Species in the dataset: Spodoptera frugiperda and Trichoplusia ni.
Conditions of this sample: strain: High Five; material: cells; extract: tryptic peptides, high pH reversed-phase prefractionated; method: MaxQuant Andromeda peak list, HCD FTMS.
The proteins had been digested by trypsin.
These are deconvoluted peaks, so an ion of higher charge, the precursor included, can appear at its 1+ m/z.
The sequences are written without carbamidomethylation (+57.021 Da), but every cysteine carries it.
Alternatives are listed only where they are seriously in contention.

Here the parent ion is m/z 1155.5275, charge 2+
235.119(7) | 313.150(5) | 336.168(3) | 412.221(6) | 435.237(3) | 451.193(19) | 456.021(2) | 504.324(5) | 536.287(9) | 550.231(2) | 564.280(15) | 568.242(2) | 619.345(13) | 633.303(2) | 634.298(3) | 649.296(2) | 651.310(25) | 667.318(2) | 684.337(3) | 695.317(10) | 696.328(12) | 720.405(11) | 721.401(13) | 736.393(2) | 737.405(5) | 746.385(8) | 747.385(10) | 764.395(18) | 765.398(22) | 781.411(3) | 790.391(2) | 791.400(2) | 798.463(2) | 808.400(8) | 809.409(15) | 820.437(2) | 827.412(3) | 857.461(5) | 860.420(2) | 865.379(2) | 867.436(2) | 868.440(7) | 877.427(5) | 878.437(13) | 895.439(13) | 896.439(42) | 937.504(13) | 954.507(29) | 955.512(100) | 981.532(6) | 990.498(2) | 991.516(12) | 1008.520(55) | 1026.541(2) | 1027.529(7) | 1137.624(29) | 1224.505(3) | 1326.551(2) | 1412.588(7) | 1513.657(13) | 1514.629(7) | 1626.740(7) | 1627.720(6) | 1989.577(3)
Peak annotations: 649.296 -> y5; 865.379 -> y7 +SE; 1224.505 -> y11; 1412.588 -> y13 +ST; 1513.657 -> y14 +T; 1626.740 -> y15 +I; 684.337 -> b8; 568.242 -> b7-NH3; 667.318 -> b8-NH3
Top candidate: SGGAPTNVITSTSSANSESDNWK
Probability: 90%
Modified residues: none; Molecular formula: C94H148N28O40; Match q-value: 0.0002; Protein: Nuclear pore complex protein Nup153 (LOC113506133, A0A7E5WVF1); Position in protein: 614-636; Species: Trichoplusia ni; Measured neutral mass: 2309.040 Da; Residues whose order the peaks leave open: S1-V8, S11-T12, S13-N16, S17-E18, S19-K23